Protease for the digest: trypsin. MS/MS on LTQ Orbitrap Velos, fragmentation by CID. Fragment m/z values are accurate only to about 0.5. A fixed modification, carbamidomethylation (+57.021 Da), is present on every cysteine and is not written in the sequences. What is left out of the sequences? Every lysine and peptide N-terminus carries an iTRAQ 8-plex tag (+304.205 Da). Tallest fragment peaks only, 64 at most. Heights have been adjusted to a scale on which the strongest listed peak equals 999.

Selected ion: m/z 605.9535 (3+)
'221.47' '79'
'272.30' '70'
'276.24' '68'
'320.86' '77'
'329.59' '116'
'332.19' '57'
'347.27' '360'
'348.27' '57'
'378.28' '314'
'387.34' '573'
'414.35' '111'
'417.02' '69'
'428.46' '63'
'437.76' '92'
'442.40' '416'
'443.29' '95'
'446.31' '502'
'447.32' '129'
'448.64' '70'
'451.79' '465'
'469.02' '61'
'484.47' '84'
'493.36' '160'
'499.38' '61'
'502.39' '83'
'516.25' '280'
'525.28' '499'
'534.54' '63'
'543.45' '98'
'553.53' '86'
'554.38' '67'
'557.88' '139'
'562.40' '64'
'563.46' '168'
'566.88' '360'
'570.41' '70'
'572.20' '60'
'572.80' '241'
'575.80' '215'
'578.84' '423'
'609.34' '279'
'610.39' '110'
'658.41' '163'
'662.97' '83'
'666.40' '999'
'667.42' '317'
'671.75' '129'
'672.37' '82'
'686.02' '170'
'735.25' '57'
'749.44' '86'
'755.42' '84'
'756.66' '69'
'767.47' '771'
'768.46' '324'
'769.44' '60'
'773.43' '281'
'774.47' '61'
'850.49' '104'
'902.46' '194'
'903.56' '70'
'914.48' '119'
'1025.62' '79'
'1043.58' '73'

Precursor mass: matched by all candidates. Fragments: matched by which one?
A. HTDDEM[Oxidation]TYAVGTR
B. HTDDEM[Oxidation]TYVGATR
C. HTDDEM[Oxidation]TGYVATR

Choice C (HTDDEM[Oxidation]TGYVATR). Series b and y, matched ions: 17 for A, 19 for B and 22 for C.

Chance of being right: 0.99
Assignments: 272.30 = b2 2+; 276.24 = y2; 347.27 = y3; 387.34 = b4 2+; 414.35 = a1; 442.40 = b1; 443.29 = b1 13C; 446.31 = y4; 447.32 = y4 13C; 451.79 = b5 2+; 516.25 = b6-H2O 2+; 525.28 = b6 2+; 543.45 = b2; 566.88 = b7-H2O 2+; 575.80 = b7 2+; 609.34 = y5; 610.39 = y5 13C; 658.41 = b3; 666.40 = y6; 667.42 = y6 13C; 686.02 = b9 2+; 749.44 = y7-H2O; 755.42 = b4-H2O; 767.47 = y7; 768.46 = y7 13C; 773.43 = b4; 774.47 = b4 13C; 902.46 = b5; 903.56 = b5 13C; 914.48 = y8; 1025.62 = y9-H2O; 1043.58 = y9